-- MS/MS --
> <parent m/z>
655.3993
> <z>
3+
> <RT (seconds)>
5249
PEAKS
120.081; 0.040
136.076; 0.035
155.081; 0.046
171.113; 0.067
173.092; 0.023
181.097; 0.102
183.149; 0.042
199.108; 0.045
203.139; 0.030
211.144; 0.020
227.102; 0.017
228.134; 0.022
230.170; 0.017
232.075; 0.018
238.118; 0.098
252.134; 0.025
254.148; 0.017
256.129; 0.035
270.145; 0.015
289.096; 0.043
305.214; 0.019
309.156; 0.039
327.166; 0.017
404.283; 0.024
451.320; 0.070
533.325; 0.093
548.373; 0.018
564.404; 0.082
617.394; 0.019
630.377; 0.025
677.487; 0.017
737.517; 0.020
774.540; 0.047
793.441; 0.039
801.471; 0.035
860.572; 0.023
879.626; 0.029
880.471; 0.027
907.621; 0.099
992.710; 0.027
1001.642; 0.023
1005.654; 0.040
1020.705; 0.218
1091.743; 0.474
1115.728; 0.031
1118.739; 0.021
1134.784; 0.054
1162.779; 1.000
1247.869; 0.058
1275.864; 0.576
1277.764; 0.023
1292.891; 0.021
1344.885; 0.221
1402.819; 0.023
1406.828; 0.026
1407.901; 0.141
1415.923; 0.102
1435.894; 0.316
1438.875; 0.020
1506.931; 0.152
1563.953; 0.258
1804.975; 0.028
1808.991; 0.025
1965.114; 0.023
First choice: (+304.21)-K(+304.21)GLIAAIC(+57.02)AGPTAL [99%]
Formula: C76[13C]14H156N18[15N]4O23S | Calculated monoisotopic mass: 1963.1785 Da | Intensity explained: 74% | Protein: Parkinson disease protein 7 homolog (Park7, O88767) | Location: 99-112 | Protein's organism: Rattus norvegicus | Peptide ends: one end was not made by the enzyme | Residues the ladder does not order: G2-L3, P11-T12, A13-L14
Matched peaks:
1162.779,b6
1275.864,b7
1091.743,b5
1435.894,b8
1563.953,b10
1020.705,b4
1506.931,b9
1407.901,a8
181.097,int PT-H2O
907.621,b3
238.118,int GPT-H2O
171.113,int GL
1247.869,a7
1134.784,a6
155.081,int GP
199.108,int PT
289.096,int C(+57.02)AG
256.129,int GPT
203.139,y2
879.626,a3
992.710,a4
252.134,int PTA-H2O
173.092,int TA
737.517,b1
305.214,intact tag
232.075,int C(+57.02)A
327.166,int AGPT
270.145,int PTA

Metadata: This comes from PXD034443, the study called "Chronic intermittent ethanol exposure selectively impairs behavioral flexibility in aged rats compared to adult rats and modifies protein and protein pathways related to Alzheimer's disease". Source organism: Rattus norvegicus. Experimental condition: material: hippocampus; time: aged (70 weeks old at start); tmt mix: ethanol gavage and water gavage rats; fraction: 24. The enzyme used for digestion was trypsin. Instrument for these spectra: Q Exactive HF.